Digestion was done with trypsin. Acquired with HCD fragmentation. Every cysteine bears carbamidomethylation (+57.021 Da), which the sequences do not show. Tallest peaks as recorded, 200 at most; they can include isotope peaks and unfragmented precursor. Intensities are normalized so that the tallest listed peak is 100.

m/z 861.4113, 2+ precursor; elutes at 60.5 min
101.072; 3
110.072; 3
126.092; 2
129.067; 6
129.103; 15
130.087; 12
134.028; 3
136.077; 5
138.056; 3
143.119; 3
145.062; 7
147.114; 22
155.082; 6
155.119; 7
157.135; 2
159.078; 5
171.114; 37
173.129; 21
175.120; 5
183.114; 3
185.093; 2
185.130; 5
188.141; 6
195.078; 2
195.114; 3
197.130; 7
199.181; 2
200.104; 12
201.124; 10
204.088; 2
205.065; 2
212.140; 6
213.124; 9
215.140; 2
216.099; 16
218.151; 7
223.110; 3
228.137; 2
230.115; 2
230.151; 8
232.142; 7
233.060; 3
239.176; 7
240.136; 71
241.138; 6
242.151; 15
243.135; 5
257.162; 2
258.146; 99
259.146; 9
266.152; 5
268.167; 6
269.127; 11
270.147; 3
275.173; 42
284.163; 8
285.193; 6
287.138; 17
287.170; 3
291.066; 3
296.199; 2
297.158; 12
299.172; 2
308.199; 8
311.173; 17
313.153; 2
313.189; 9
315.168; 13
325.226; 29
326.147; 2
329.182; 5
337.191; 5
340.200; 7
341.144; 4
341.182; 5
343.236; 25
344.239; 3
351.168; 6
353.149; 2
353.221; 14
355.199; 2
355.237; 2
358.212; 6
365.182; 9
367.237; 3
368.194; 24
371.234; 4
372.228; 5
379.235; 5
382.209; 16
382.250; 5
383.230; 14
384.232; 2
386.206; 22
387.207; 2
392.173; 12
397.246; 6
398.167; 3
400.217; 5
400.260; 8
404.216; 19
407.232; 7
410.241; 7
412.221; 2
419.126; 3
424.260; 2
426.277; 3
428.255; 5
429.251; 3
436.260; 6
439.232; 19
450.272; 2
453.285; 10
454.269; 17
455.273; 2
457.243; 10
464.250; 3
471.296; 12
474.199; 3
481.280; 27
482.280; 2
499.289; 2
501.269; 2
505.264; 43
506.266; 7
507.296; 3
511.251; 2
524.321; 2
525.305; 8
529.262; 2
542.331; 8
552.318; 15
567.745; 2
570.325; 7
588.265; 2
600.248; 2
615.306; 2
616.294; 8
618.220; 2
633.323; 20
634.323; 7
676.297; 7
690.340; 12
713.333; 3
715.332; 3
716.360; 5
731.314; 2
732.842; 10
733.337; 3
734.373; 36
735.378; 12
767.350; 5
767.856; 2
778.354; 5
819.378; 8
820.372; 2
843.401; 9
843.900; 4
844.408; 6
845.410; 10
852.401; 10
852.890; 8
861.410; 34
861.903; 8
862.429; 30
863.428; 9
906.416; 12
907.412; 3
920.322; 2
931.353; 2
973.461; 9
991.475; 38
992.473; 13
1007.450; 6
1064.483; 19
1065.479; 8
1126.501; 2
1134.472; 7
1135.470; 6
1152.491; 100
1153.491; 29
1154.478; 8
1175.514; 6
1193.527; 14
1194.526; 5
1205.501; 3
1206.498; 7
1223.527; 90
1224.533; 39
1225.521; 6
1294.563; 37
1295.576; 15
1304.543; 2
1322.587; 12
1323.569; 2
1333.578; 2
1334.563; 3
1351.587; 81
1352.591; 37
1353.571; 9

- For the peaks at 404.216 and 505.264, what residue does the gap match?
  Difference 101.048, in line with threonine (T) (residue mass 101.048).

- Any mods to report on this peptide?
  Yes, the peptide carries deamidation on Q10.

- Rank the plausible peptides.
  LGSLGAACEQ[Deamidated]TQTEGAK
Confidence: firm

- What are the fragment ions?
  - immonium Q, 101.072
- int GA, 129.067
- y1-H2O, 129.103
- y1-NH3, 130.087
- a2, 143.119
- int GS, 145.062
- y1, 147.114
- b2, 171.114
- int GAA, 200.104
- y2-NH3, 201.124
- y2, 218.151
- int TQ, 230.115
- a3, 230.151
- b3-H2O, 240.136
- b3-H2O iso1, 241.138
- int LGA, 242.151
- y3-H2O, 257.162
- b3, 258.146
- y3, 275.173
- int LGAA, 313.189
- int GSLG, 315.168
- int SLGA, 329.182
- a4, 343.236
- a4 iso1, 344.239
- b4-H2O, 353.221
- b4, 371.234
- y4-H2O, 386.206
- y4-H2O iso1, 387.207
- a5, 400.260
- y4, 404.216
- b5-H2O, 410.241
- int CEQ[Deamidated], 419.126
- b5, 428.255
- a6, 471.296
- b6-H2O, 481.280
- b6-H2O iso1, 482.280
- b6, 499.289
- y5, 505.264
- y5 iso1, 506.266
- a7, 542.331
- b7-H2O, 552.318
- y10-H2O(2+), 567.745
- b7, 570.325
- y6-NH3, 616.294
- y6, 633.323
- y6 iso1, 634.323
- y13(2+), 676.297
- y7-H2O, 716.360
- y14(2+), 732.842
- y14(2+) iso1, 733.337
- y7, 734.373
- y7 iso1, 735.378
- y15-H2O(2+), 767.350
- y15-H2O(2+) iso1, 767.856
- y8-H2O, 845.410
- p-H2O(2+), 852.401
- p-NH3(2+), 852.890
- p(2+), 861.410
- y10-H2O, 1134.472
- y10-H2O iso1, 1135.470
- y10, 1152.491
- y10 iso1, 1153.491
- y11-NH3, 1206.498
- y11, 1223.527
- y11 iso1, 1224.533
- y12, 1294.563
- y12 iso1, 1295.576
- y13-H2O, 1333.578
- y13-NH3, 1334.563
- y13, 1351.587
- y13 iso1, 1352.591